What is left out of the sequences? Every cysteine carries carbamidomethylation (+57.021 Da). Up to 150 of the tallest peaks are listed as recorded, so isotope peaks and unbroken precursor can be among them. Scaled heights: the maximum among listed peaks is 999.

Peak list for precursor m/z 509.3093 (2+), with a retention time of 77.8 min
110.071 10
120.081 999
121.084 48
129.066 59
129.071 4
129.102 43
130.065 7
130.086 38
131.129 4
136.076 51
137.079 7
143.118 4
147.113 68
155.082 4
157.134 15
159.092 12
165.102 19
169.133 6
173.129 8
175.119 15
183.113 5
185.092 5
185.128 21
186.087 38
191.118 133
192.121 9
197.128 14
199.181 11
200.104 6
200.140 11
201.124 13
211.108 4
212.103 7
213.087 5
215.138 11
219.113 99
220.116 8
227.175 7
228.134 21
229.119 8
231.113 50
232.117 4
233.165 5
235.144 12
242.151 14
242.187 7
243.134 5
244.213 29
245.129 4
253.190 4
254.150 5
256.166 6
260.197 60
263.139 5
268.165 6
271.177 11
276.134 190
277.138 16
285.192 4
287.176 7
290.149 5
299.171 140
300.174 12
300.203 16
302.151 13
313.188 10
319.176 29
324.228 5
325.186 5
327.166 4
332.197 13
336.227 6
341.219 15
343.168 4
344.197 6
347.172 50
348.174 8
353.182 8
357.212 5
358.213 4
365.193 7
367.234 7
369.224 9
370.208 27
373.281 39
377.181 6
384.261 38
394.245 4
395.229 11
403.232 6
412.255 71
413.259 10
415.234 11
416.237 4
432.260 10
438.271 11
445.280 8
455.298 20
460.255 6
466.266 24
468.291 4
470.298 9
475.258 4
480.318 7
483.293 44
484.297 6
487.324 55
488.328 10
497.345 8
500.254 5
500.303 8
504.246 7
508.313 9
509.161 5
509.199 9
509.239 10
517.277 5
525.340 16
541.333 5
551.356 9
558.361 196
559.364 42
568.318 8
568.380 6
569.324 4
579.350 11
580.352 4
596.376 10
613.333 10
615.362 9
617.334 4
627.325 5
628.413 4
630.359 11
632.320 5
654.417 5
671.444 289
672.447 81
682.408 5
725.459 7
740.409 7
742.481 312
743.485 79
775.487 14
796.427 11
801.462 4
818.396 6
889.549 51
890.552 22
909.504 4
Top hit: GAFALANLLK
Certainty: very strong, 99%
Formula: C48H80N12O12; Calculated monoisotopic mass: 1016.6019 Da; Bond coverage: 8 of 9; Source protein: Ras-GAP domain-containing protein (EHI_174140, C4M262); Position in protein: 1151-1160; Species: Entamoeba histolytica
Fragment matches: 147.11 y_1, 260.20 y_2, 373.28 y_3, 487.32 y_4, 558.36 y_5, 671.44 y_6, 336.23 y_6++, 742.48 y_7, 889.55 y_8, 445.28 y_8++, 129.07 b_2, 276.13 b_3, 347.17 b_4, 460.26 b_5, 129.10 y_1-H2O, 130.09 y_1-NH3, 242.19 y_2-H2O, 470.30 y_4-NH3, 541.33 y_5-NH3, 654.42 y_6-NH3, 725.46 y_7-NH3, 627.33 b_7-H2O, 740.41 b_8-H2O, 319.18 a_4, 432.26 a_5, 500.30 p-H2O++, 157.13 int(AL-CO), 185.13 int(AL), 186.09 int(AN), 191.12 int(AF-CO), 199.18 int(LL-CO), 200.14 int(NL-CO), 219.11 int(AF), 227.18 int(LL), 228.13 int(NL), 256.17 int(ALA), 290.15 int(AFA), 299.17 int(LAN), 332.20 int(FAL), 341.22 int(NLL), 370.21 int(ALAN), 403.23 int(AFAL), 412.26 int(LANL), 120.08 immonium F, 121.08 immonium F isotope, 192.12 int(AF-CO) isotope, 220.12 int(AF) isotope, 277.14 b_3 isotope, 300.17 int(LAN) isotope, 348.17 b_4 isotope, 413.26 int(LANL) isotope, 488.33 y_4 isotope, 559.36 y_5 isotope, 672.45 y_6 isotope, 743.49 y_7 isotope, 890.55 y_8 isotope

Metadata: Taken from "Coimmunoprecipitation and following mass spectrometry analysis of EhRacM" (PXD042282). Taxon: Entamoeba histolytica HM-1:IMSS. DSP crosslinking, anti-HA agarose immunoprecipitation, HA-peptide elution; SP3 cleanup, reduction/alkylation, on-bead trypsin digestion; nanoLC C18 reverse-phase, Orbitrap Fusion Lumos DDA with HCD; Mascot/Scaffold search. Experimental condition: strain: HM-1:IMSS; material: trophozoites; genotype: empty vector (pEhEx-HA mock); treatment: DSP crosslinking; medium: BIS medium; extract: anti-HA co-immunoprecipitation eluate. The digest was prepared with trypsin. Measured on Orbitrap Fusion Lumos.